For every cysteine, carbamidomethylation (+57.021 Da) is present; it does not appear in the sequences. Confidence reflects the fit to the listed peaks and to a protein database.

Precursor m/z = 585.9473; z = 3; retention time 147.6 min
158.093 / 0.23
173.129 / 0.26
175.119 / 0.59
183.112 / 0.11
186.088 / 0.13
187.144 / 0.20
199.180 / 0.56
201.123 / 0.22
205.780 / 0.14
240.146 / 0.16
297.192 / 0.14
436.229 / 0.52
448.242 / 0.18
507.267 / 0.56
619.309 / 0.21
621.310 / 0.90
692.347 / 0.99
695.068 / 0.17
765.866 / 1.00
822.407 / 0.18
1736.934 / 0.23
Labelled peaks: 175.119 [y1 +R], 436.229 [y3 +FN], 507.267 [y4 +A], 621.310 [y5 +N], 692.347 [y6 +A], 201.123 [b2 +VT], 158.093 [y1-NH3], 183.112 [b2-H2O], 173.129 [a2], 186.088 [int(AN)]
Best candidate: VTSNDEFGTLANAFNR (probable, 90%)
Chemical formula: C75H114N22O27
Error: -1.3 ppm
Intensity explained: 59%
Protein: Methyl-accepting chemotaxis protein PctC (pctC, Q9HW93)
Residues: 330-345
Organism: Pseudomonas aeruginosa
Observed mass: 1754.820 Da
Order not fixed by the main ion series: V1-T2, S3-L10, F14-N15

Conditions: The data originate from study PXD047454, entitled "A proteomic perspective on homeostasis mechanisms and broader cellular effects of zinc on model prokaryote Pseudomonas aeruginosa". Origin (species): Pseudomonas aeruginosa PAO1. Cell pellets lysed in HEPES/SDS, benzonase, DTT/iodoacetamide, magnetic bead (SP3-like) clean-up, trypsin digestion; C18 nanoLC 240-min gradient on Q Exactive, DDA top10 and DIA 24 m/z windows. Recorded for this sample: material: cells; medium: M9 minimal medium; time: 16 h (mid-log phase). Enzyme used for proteolysis: trypsin. The measurements were made on Q Exactive.